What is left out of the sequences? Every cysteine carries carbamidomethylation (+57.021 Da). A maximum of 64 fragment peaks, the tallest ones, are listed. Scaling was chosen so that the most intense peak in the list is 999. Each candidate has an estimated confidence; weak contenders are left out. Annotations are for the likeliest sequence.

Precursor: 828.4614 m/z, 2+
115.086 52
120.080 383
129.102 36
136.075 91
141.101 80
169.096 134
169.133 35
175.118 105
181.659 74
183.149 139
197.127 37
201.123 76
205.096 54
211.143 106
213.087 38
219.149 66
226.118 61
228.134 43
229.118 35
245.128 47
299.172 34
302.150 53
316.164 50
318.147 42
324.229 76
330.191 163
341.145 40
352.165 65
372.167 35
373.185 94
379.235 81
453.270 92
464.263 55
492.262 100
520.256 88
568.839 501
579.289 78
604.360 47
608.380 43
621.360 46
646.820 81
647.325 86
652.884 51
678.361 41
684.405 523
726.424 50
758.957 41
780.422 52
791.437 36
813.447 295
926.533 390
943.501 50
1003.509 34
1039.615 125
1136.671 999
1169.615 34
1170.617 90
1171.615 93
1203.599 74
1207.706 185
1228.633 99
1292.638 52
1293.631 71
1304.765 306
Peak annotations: y1 +R at 175.12, y6 at 684.41, y7 +E at 813.45, y8 +L at 926.53, y9 +L at 1039.62, y10 +P at 1136.67, y10++ at 568.84, y11 +A at 1207.71, y11++ at 604.36, y12 +P at 1304.77, y12++ at 652.88, y13++ +F at 726.42, b2 +FG at 205.10, b3 +F at 352.17, b5 +PA at 520.26, a5 at 492.26, PA-CO internal at 141.10, PA internal at 169.10, PL-CO internal at 183.15, VE-CO internal at 201.12, PL internal at 211.14, VE internal at 229.12, FP internal at 245.13, GFP internal at 302.15, FPA internal at 316.16, PLL internal at 324.23, GFPA internal at 373.19, PAPL internal at 379.24, PLLE internal at 453.27, PAPLLE internal at 621.36, F immonium at 120.08
First choice: FGFPAPLLEPLAVER
Certainty: 99%
Molecular formula: C80H122N18O20
Calculated monoisotopic mass: 1654.9083 Da
Precursor error: -0.0 ppm
Matched intensity: 73%
Backbone bonds with an ion: 9 of 14
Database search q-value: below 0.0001
From protein: 3 beta-hydroxysteroid dehydrogenase/Delta 5-->4-isomerase (Rv1106c, P9WQP7)
Protein positions: 299-313
Protein's organism: Mycobacterium tuberculosis

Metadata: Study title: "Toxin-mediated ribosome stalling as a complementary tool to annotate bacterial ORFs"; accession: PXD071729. Species of origin: Mycobacterium tuberculosis H37Rv. Digestion enzyme: trypsin. Instrument used: Orbitrap Eclipse.